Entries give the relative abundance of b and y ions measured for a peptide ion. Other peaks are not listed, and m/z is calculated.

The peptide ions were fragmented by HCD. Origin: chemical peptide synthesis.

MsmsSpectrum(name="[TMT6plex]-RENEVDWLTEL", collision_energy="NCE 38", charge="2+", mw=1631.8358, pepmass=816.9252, peak_list=[(132.102,2,"y1"),(261.145,1,"y2"),(362.192,2,"y3"),(386.271,2,"b1"),(429.238,2,"b5++"),(486.751,100,"b6++"),(579.791,28,"b7++"),(629.357,1,"b3"),(636.333,14,"b8++"),(686.857,6,"b9++"),(751.378,4,"b10++"),(758.399,4,"b4"),(857.468,2,"b5"),(972.495,26,"b6"),(1158.574,8,"b7"),(1271.658,3,"b8")])

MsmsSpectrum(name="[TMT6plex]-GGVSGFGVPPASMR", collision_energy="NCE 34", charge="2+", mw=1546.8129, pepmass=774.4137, peak_list=[(175.119,36,"y1"),(287.192,8,"b1"),(344.213,16,"b2"),(443.282,32,"b3"),(530.314,14,"b4"),(561.281,10,"y5"),(587.335,13,"b5"),(658.334,76,"y6"),(734.403,17,"b6"),(757.403,6,"y7"),(791.425,50,"b7"),(814.424,16,"y8"),(890.493,100,"b8"),(961.492,5,"y9"),(1018.514,13,"y10"),(1105.546,21,"y11"),(1204.614,5,"y12"),(1373.708,5,"b13")])

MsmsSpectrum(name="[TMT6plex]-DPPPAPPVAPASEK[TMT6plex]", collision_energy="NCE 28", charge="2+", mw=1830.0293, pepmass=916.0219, peak_list=[(345.197,74,"b1"),(376.276,5,"y1"),(442.250,9,"b2"),(505.318,1,"y2"),(539.303,3,"b3"),(562.829,17,"y9++"),(592.350,2,"y3"),(646.874,3,"y11++"),(695.401,26,"y12++"),(707.393,17,"b5"),(743.927,100,"y13++"),(760.440,10,"y5"),(831.477,3,"y6"),(1027.599,2,"y8"),(1071.604,2,"b9"),(1124.651,13,"y9"),(1292.741,2,"y11"),(1486.847,3,"y13")])

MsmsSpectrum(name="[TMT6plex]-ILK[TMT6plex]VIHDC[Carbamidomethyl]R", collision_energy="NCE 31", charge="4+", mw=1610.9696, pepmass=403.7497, peak_list=[(175.119,4,"y1"),(294.121,22,"y4++"),(335.150,52,"y2"),(343.254,12,"b1"),(350.663,3,"y5++"),(388.274,1,"b6+++"),(407.302,100,"b3++"),(423.915,1,"y8+++"),(426.616,4,"b7+++"),(450.177,28,"y3"),(456.338,13,"b2"),(456.836,87,"b4++"),(513.378,41,"b5++"),(578.827,1,"y7++"),(587.235,39,"y4"),(635.369,2,"y8++"),(700.320,8,"y5"),(799.388,2,"y6")])